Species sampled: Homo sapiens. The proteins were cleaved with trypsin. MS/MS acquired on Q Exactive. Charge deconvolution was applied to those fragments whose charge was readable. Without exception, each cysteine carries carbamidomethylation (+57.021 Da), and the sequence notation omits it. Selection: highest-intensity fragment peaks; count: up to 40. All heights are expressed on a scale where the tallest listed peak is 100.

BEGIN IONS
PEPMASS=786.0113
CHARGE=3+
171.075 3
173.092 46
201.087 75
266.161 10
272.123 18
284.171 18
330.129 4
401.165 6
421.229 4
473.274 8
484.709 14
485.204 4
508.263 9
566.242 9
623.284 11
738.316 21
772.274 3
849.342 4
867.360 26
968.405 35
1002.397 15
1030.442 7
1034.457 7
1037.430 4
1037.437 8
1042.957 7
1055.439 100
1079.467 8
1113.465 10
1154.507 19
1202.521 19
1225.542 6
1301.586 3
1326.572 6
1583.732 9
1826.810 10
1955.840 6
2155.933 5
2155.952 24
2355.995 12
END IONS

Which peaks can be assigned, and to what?
a2 = 173.09, b2 = 201.09, y2-H2O = 266.16, b3 = 272.12, y2 = 284.17, EAE internal = 330.13, b4 = 401.17, y3 = 421.23, y8^2 = 484.71, y4 = 508.26, b10^2 = 566.24, y5 = 623.28, y6 = 738.32, y7-H2O = 849.34, y7 = 867.36, y8 = 968.41, b9 = 1030.44, y9-H2O = 1037.43, y18^2 = 1042.96, y9 = 1055.44, b10-H2O = 1113.47, y10 = 1154.51, b11 = 1202.52, y11 = 1225.54, b12 = 1301.59, y14 = 1583.73, y16 = 1826.81, y17 = 1955.84, y19 = 2155.93

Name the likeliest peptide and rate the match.
AEAEENEKETAVSTEDDSHHK
Conf.: almost certain, 99%
Next best: -

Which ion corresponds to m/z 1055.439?
The m/z 1055.439 peak is y9, meaning the last 9 residues (STEDDSHHK), charge 1+.